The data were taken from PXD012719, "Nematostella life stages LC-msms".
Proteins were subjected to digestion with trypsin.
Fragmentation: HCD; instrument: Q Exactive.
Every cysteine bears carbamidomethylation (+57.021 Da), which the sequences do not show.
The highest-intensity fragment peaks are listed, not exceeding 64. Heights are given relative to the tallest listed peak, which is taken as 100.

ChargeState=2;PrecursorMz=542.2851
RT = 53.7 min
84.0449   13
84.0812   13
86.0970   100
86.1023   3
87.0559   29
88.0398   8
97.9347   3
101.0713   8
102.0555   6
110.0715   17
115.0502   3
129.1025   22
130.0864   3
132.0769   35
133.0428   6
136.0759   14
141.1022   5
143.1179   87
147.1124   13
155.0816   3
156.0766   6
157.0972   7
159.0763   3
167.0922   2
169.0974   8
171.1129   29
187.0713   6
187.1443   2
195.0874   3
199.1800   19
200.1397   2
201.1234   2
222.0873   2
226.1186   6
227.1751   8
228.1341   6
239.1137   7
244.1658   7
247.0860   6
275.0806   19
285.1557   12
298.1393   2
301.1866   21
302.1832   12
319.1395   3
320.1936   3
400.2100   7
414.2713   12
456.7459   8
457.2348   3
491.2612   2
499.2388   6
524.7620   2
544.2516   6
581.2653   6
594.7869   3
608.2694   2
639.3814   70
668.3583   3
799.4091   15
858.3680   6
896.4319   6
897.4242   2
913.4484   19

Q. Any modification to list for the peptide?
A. No modifications to list.

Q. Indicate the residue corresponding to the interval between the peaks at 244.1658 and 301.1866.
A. Spacing 57.0208 -> glycine (G), residue mass 57.0215.

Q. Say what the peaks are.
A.
mz,ion
84.04,Q-NH3 immonium
84.08,K-NH3 immonium
86.10,L/I immonium
87.06,N immonium
101.07,Q immonium
129.10,y1-H2O
130.09,y1-NH3
133.04,C(cam) immonium
143.12,a2
147.11,y1
155.08,internal GP
171.11,b2
200.14,internal LN-CO
226.12,internal PQ
228.13,internal LN
244.17,y2
247.09,internal NC-CO
275.08,internal NC
285.16,b3
301.19,y3
320.19,y6^2
400.21,y7^2
414.27,y4
457.23,y8^2
639.38,y6
799.41,y7
896.43,y8-NH3
913.45,y8

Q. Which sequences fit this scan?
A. GLNCPQLGPK
Match confidence: confident, 99%

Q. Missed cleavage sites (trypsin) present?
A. The peptide contains none.

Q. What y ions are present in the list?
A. y1, y2, y3, y4, y6, y7 and y8.

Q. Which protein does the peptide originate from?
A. Calponin-homology (CH) domain-containing protein (NEMVEDRAFT_v1g203296, A7RWQ9), residues 135 to 144.

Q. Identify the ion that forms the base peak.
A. m/z 86.0970 is labelled L/I immonium, which refers to the immonium ion of leucine or isoleucine.